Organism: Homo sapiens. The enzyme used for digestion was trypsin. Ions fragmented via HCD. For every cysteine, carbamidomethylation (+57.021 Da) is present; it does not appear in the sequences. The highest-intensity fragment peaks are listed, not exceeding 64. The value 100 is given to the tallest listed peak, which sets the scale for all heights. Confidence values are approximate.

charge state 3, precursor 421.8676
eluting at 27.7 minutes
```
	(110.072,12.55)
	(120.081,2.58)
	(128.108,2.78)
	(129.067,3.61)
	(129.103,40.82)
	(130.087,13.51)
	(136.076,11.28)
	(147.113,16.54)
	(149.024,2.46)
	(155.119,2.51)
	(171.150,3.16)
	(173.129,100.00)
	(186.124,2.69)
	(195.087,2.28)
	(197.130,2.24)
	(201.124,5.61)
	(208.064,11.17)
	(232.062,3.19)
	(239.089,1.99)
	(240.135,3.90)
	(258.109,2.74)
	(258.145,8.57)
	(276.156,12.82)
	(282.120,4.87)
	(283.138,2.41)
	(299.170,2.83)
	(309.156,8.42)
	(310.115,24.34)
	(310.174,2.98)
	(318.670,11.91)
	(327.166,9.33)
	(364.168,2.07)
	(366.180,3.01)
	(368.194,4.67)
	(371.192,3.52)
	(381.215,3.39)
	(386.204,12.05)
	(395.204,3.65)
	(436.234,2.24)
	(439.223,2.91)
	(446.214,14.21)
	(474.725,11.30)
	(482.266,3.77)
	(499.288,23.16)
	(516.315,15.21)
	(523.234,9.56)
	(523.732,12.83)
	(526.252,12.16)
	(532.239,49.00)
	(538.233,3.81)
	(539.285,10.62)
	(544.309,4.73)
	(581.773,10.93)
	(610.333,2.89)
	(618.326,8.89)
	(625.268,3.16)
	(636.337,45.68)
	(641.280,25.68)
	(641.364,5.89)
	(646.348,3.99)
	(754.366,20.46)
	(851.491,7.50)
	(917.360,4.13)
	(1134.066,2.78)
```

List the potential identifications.
1. TVN[+0.9840]GHLDSYEK	99%

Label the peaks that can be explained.
110.072 -> imm(H), 129.103 -> y1-H2O, 130.087 -> y1-NH3, 136.076 -> imm(Y), 147.113 -> y1, 173.129 -> a2, 195.087 -> int GH, 201.124 -> b2, 258.145 -> y2-H2O, 276.156 -> y2, 310.115 -> int N[+0.9840]GH, 366.180 -> int HLD, 439.223 -> y3, 446.214 -> y7++, 474.725 -> y8++, 523.234 -> y9-H2O++, 526.252 -> y4, 532.239 -> y9++, 581.773 -> y10++, 641.280 -> y5, 754.366 -> y6

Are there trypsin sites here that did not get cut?
The peptide contains none.